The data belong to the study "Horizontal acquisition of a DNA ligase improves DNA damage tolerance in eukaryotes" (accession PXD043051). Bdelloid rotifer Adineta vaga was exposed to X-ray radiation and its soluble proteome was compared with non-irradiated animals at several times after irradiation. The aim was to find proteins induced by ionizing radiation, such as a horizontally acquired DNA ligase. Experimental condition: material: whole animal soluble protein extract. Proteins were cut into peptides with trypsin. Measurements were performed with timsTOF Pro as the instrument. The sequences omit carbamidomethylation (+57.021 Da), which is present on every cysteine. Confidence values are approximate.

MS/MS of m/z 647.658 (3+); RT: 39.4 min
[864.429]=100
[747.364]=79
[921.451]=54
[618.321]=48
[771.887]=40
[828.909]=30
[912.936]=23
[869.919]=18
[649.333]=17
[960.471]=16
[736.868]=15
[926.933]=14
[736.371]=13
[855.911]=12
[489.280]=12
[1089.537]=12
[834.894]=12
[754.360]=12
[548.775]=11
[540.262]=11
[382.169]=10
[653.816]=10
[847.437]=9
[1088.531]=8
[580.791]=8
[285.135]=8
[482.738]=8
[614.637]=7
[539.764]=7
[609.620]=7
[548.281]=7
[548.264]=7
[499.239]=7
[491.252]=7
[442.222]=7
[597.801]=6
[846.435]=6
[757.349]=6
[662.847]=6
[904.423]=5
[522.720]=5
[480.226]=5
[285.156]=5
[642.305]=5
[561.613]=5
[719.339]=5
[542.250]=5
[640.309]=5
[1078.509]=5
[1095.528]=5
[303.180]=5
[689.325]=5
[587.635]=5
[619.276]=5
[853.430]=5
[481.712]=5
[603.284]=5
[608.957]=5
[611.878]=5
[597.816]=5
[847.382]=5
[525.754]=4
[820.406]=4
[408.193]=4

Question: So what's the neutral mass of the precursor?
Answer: M = (m/z − 1.00728) × 3 = 1939.952 Da.

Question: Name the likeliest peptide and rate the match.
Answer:
- VNANAFHVQNVEESVQR: 99%

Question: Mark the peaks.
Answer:
- y15++, 864.429
- y6, 747.364
- y16++, 921.451
- y5, 618.321
- y13++, 771.887
- y14++, 828.909
- y16-NH3++, 912.936
- y8, 960.471
- y12++ 13C, 736.868
- y12++, 736.371
- y15-NH3++, 855.911
- y4, 489.280
- b7, 754.360
- b4-NH3, 382.169
- b12-NH3++, 653.816
- y9, 1088.531
- internal-FH, 285.135
- b9-NH3++, 482.738
- y16+++, 614.637
- b10-NH3++, 539.764
- b10++, 548.264
- b9++, 491.252
- b11++, 597.801
- y7, 846.435
- y11++, 662.847
- b3, 285.156
- b10-NH3, 1078.509
- b10, 1095.528
- y2, 303.180
- b8, 853.430
- y14-NH3++, 820.406